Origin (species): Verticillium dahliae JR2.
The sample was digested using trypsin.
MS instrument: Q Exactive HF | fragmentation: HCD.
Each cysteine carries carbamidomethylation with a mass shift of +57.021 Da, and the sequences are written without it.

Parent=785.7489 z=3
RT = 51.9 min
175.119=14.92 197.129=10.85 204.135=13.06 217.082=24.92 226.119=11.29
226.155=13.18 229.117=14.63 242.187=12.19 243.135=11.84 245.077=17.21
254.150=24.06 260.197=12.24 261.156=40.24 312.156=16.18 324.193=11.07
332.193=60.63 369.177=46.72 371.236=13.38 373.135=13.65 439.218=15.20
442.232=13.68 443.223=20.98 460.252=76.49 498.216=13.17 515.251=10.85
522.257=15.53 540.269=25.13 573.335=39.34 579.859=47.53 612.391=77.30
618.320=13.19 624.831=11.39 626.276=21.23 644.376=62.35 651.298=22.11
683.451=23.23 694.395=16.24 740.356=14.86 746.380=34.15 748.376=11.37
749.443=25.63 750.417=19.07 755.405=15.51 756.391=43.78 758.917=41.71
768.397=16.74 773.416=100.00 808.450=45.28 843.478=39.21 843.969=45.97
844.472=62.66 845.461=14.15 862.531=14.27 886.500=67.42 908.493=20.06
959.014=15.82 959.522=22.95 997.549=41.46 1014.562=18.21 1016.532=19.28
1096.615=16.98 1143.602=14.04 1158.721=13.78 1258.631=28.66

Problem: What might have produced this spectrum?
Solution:
- [-17.0265]-QVLDTEAVENDPAKLHPVLQR - secure

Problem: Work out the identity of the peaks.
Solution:
175.119 → y1
612.391 → y5
749.443 → y6
862.531 → y7
1158.721 → y10
579.859 → y10^2+
694.395 → y12^2+
758.917 → y13^2+
808.450 → y14^2+
843.969 → y15^2+
908.493 → y16^2+
959.014 → y17^2+
1016.532 → y18^2+
324.193 → b3
439.218 → b4
540.269 → b5
740.356 → b7
522.257 → b5-18
651.298 → b6-18
844.472 → y15^2+ isotope
959.522 → y17^2+ isotope
Likely also present: LKASLVACPGVDEQLEALQAGGK (3+), giving y2 204.135, b2 242.187, y3 261.156, y4 332.193, y5 460.252, y6 573.335, y7 644.376, b7 683.451, y8 773.416, b8 843.478, y9 886.500, b10 997.549, y10 1014.562, b11 1096.615, y11 1143.602, y12 1258.631